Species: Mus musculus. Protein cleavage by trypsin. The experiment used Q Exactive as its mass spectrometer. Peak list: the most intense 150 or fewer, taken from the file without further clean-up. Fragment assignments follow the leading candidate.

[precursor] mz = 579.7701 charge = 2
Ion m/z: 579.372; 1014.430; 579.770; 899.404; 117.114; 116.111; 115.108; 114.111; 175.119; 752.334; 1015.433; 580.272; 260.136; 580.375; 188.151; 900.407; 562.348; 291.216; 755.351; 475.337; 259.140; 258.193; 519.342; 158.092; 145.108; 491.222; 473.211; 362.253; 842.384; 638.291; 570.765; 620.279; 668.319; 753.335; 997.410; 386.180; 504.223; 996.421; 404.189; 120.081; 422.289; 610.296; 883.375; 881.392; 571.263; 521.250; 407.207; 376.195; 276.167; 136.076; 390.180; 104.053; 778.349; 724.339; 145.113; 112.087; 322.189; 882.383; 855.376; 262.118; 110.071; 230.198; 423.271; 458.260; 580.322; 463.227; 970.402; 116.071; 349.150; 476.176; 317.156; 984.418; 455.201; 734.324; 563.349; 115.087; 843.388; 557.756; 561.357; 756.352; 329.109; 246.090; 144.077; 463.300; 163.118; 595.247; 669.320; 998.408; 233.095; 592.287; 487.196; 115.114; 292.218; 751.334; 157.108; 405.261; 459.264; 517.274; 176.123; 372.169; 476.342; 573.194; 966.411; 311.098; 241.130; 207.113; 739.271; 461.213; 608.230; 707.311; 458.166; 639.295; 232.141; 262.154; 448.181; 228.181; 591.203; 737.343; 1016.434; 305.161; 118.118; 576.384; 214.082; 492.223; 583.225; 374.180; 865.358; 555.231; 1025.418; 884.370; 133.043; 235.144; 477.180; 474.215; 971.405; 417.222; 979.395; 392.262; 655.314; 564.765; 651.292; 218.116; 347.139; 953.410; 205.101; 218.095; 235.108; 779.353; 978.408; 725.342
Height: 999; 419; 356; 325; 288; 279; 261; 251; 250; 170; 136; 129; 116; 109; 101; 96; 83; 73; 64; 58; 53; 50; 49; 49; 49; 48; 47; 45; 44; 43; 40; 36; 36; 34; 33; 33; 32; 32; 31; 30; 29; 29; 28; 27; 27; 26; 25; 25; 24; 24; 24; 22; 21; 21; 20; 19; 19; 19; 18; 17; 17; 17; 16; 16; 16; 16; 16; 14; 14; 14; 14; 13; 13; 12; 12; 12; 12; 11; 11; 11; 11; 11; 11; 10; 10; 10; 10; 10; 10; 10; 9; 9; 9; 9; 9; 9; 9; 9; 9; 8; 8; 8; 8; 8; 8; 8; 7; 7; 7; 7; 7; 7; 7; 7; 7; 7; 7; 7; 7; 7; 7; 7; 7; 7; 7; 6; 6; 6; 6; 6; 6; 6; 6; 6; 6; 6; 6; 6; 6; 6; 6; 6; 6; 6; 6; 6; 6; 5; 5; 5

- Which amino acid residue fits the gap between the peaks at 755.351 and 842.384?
  Peak-to-peak difference 87.033; matches serine (S), residue mass 87.032.

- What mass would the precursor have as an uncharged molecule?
  1157.526 Da = 2 × (m/z − 1.00728).

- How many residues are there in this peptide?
  It contains 9 residues.

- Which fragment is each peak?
  175.119 y1 +R, 276.167 y2 +T, 407.207 y3 +M, 521.250 y4 +N, 668.319 y5 +F, 755.351 y6 +S, 842.384 y7 +S, 899.404 y8 +G, 260.136 b1 +[iTRAQ4plex]-D, 317.156 b2 +G, 404.189 b3 +S, 491.222 b4 +S, 638.291 b5 +F, 752.334 b6 +N, 883.375 b7 +M, 984.418 b8 +T, 157.108 y1-H2O, 158.092 y1-NH3, 259.140 y2-NH3, 390.180 y3-NH3, 504.223 y4-NH3, 651.292 y5-NH3, 737.343 y6-H2O, 881.392 y8-H2O, 882.383 y8-NH3, 386.180 b3-H2O, 473.211 b4-H2O, 620.279 b5-H2O, 734.324 b6-H2O, 865.358 b7-H2O, 966.411 b8-H2O, 232.141 a1, 376.195 a3, 463.227 a4, 610.296 a5, 724.339 a6, 855.376 a7, 570.765 prec-H2O²⁺, 579.770 prec²⁺, 205.101 int(MT-CO), 207.113 int(SF-CO), 218.095 int(NM-CO), 233.095 int(MT), 235.108 int(SF), 246.090 int(NM), 262.118 int(FN), 347.139 int(NMT), 349.150 int(SFN), 104.053 imm(M), 112.087 imm(R-NH3), 120.081 imm(F), 145.108 tag ion, 114.111 reporter, 115.108 reporter, 115.114 reporter, 116.111 reporter, 117.114 reporter, 118.118 reporter M+1, 176.123 y1 M+1, 474.215 b4-H2O M+1, 492.223 b4 M+1, 571.263 prec-H2O²⁺ M+1, 580.272 prec²⁺ M+1, 639.295 b5 M+1, 669.320 y5 M+1, 725.342 a6 M+1, 753.335 b6 M+1, 756.352 y6 M+1, 843.388 y7 M+1, 900.407 y8 M+1

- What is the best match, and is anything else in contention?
  [iTRAQ4plex]-DGSSFNMTR
How sure: very strong
Could also be: nothing close

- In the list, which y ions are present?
  y1, y2, y3, y4, y5, y6, y7 and y8.

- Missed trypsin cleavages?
  Zero.